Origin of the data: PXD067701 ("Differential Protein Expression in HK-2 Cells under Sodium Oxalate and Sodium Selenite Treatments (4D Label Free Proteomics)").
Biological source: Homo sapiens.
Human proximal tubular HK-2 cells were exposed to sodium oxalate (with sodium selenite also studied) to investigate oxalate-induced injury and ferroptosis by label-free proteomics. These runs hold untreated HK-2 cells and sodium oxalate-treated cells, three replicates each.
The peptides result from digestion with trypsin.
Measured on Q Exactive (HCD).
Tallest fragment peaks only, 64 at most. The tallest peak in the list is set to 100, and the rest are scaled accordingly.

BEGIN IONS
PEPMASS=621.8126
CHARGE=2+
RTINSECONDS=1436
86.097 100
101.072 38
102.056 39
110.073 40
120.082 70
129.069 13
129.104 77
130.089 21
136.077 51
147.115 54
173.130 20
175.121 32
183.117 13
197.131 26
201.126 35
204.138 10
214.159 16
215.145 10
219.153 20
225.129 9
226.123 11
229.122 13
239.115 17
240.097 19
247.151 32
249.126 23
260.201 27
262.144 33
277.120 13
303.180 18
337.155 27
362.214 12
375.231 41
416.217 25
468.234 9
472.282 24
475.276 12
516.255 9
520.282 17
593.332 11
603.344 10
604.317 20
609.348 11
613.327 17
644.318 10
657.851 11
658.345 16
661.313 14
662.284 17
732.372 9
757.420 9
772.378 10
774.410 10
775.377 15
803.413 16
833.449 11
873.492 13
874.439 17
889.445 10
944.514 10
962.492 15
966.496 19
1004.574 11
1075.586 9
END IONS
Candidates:
* FEDELHPDLK | 0.99
Mods: none
Calculated mass: 1241.5928 Da
Error: +14.3 ppm
Share of listed intensity explained: 41%
Bond coverage: 6 of 9
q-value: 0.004
Measured neutral mass: 1241.611 Da
Cleavage: one end was not made by the enzyme
Assigned peaks: {"y1": 147.115, "y2": 260.201, "y3": 375.231, "y4": 472.282, "y5": 609.348, "y8": 966.496, "b2": 277.120, "y1-H2O": 129.104, "y1-NH3": 130.089, "y7-H2O": 833.449, "a2": 249.126, "imm(L/I)": 86.097, "imm(E)": 102.056, "imm(H)": 110.073, "imm(F)": 120.082}